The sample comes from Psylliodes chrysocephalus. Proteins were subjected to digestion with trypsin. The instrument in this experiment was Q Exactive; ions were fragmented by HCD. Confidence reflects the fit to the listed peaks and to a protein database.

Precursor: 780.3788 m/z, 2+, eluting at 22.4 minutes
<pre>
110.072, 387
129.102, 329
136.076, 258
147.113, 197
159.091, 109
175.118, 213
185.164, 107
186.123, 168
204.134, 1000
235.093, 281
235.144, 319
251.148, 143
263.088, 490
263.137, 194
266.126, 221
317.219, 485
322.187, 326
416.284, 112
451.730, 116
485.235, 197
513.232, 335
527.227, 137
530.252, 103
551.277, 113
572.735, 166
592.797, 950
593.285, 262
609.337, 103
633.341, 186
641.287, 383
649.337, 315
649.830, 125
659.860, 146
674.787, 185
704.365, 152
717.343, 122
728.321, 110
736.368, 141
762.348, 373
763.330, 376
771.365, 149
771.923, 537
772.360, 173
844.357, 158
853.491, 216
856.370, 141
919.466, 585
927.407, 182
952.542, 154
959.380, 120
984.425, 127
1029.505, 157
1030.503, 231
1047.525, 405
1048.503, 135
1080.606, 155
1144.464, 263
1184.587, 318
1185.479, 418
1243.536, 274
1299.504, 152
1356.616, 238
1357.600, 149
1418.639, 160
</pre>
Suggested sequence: MMIHQSQAGC(cam)VIGK, probability 99%
Modified residues: carbamidomethylation on C10
Share of listed intensity explained: 61%
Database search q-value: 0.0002
Protein match: K Homology domain-containing protein (PSYICH_LOCUS11688, A0A9P0GCQ7)
Order taken from the database: none
Peaks accounted for: y2 = 204.134, y11++ = 592.797, y9 = 919.466, b2 = 263.088, y3 = 317.219, y10 = 1047.525, H immonium = 110.072, b5 = 641.287, b4 = 513.232, y1-H2O = 129.102, y11 = 1184.587, y12++ = 649.337, a2 = 235.093, b11 = 1243.536, b10 = 1144.464, b12 = 1356.616, y10-NH3 = 1030.503, int. HQ = 266.126, a4 = 485.235, y1 = 147.113, y6 = 633.341, b8 = 927.407, y2-H2O = 186.123, b10++ = 572.735, y10-H2O = 1029.505, y7 = 704.365, p-H2O++ = 771.365, int. IH = 251.148, b7 = 856.370, b9 = 984.425, y9-NH3++ = 451.730, y4 = 416.284, b6 = 728.321